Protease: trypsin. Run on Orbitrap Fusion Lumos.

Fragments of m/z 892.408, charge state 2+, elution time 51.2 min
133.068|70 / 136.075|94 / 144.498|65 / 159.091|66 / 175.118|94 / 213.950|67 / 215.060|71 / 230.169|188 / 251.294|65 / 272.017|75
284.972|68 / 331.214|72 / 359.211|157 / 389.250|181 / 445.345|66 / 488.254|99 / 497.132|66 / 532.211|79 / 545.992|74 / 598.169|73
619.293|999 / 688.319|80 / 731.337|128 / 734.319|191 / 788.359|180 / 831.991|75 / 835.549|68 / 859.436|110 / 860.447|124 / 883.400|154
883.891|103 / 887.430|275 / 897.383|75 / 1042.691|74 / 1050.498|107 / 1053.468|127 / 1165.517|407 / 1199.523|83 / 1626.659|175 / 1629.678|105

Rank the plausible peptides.
(tmt)-EENEGVYN(deam)GSWGGR [99%]

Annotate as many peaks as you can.
175.12 y1, 619.29 y6, 734.32 y7, 897.38 y8, 1053.47 y10, 359.21 b1, 488.25 b2, 731.34 b4, 788.36 b5, 887.43 b6, 1050.50 b7, 1165.52 b8, 331.21 a1, 859.44 a6, 883.40 precursor-H2O++, 883.89 precursor-NH3++, 136.08 Imm-Y, 159.09 Imm-W, 230.17 cleaved tag

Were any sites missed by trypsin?
No missed sites.

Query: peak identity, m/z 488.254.
m/z 488.254: b2, the first 2 residues (EE), charge 1+.

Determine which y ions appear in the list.
y1, y6, y7, y8 and y10.